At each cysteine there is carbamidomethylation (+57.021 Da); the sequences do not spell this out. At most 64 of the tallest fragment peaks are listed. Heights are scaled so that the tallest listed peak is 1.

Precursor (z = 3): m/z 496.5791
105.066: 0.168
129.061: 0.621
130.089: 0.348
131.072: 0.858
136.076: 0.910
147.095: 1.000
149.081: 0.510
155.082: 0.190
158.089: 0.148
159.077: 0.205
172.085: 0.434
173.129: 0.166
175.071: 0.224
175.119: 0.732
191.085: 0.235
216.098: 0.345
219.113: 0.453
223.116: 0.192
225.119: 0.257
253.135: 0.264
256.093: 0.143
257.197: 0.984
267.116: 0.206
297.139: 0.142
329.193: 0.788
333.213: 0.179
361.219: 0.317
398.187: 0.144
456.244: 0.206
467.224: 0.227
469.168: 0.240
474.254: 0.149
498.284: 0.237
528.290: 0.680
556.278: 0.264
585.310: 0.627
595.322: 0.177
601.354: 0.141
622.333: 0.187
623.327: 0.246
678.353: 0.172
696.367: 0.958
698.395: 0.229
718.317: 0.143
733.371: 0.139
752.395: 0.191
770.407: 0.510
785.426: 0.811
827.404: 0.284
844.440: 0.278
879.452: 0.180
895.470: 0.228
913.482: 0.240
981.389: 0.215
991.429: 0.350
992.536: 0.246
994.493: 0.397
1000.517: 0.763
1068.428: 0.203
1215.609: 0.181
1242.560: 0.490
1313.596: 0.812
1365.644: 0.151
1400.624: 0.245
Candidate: NGTSQSQSLSHSVR
How sure: secure, 99%
Alternative assignments: n/a
Mods: none
Mass error: +2.0 ppm
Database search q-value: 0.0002
Residues whose order the peaks leave open: N1-T3, S4-Q5, S12-V13
Peaks accounted for:
- b13, 1313.596
- y7, 785.426
- y9, 1000.517
- y1, 175.119
- y5, 585.310
- y3, 361.219
- y10-NH3^2, 556.278
- y8, 913.482
- y4, 498.284
- y6, 698.395
- y8-H2O, 895.470
- y11, 1215.609
- b3-NH3, 256.093

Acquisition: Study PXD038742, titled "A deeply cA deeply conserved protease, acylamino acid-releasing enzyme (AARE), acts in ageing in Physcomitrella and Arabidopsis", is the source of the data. Digestion was done with trypsin. The mass spectrometer was Q Exactive.